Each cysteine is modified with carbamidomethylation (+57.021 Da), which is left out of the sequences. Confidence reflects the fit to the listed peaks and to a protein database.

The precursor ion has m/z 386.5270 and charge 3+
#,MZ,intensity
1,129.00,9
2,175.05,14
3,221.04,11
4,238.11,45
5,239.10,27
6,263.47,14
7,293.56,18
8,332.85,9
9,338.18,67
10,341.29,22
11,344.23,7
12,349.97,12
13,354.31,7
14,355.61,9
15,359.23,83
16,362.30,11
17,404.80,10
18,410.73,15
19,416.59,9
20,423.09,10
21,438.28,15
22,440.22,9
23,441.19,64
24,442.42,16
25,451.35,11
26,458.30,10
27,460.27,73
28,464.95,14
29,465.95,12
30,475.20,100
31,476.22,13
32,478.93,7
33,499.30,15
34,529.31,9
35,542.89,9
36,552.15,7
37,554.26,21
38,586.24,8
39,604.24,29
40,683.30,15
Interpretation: KM(ox)AQELYMK
Match confidence: 90%
Mass error: -2.5 ppm; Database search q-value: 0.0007; Observed mass: 1156.559 Da
Labelled peaks: 221.04 is y3++; 238.11 is b4++; 293.56 is b5-H2O++; 359.23 is b6++; 441.19 is y3; 475.20 is b4; 476.22 is b4 isotope; 554.26 is y4; 586.24 is b5-H2O; 604.24 is b5; 683.30 is y5

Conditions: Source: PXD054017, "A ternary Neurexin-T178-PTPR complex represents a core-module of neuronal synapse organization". Organisms in this study: Mus musculus and Rattus norvegicus. Experimental condition: material: brain membrane fraction; treatment: affinity purification with anti-NRX1A; method: Orbitrap Elite, CID top10. Cleaved with trypsin. The fragments were produced by CID. The fragment scans are low resolution (about ±0.5 m/z).